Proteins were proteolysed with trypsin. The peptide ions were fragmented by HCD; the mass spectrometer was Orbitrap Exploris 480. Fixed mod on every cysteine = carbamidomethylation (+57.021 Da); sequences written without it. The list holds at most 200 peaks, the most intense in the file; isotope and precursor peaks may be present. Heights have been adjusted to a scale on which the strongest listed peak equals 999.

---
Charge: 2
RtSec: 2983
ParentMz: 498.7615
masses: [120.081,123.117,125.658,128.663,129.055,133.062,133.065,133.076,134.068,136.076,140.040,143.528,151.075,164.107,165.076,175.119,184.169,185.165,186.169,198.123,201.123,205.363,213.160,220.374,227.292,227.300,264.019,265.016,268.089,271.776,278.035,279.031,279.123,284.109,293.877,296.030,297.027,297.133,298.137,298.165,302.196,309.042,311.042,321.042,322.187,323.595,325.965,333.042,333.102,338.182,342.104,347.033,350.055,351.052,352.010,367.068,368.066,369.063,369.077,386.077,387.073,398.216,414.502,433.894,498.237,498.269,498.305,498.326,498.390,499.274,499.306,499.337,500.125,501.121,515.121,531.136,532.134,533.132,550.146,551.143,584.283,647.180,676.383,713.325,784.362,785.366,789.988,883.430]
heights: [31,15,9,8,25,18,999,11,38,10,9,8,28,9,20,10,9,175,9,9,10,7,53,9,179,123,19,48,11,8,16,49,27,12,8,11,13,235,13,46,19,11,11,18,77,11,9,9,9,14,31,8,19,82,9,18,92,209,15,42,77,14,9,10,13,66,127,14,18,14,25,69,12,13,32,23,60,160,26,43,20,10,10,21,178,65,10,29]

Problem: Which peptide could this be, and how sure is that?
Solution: {"LVAEFDFR": 0.99}

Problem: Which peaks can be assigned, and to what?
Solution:
m/z 120.08: Imm-F
m/z 175.12: y1
m/z 185.17: a2
m/z 186.17: a2 M+1
m/z 213.16: b2
m/z 322.19: y2
m/z 584.28: y4
m/z 713.33: y5
m/z 784.36: y6
m/z 785.37: y6 M+1
m/z 883.43: y7

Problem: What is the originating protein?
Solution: Growth arrest-specific protein 6 (GAS6, Q14393), residues 319 to 326.

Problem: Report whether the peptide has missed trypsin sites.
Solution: Missed sites: 0.

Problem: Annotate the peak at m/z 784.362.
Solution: It is y6 at m/z 784.362: the last 6 residues (AEFDFR), charge 1+.

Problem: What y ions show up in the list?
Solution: y1, y2, y4, y5, y6 and y7.